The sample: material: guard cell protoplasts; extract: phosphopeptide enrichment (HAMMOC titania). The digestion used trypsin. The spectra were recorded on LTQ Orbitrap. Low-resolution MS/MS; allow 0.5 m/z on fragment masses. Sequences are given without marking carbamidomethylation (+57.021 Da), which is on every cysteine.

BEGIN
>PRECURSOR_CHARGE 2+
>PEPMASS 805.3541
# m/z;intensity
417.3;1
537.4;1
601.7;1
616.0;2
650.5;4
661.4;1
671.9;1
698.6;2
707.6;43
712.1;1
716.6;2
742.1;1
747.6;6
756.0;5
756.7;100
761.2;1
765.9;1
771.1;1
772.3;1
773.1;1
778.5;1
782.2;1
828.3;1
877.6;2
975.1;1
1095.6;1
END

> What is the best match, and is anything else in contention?
VLS(+79.97)RVFS(+79.97)EDLER, probability 0.99

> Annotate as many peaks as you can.
prec-H3PO4^2: 756.7
y11^2: 756.0
y10-H3PO4^2: 650.5
b5-H3PO4: 537.4

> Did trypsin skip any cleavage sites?
1, after R4.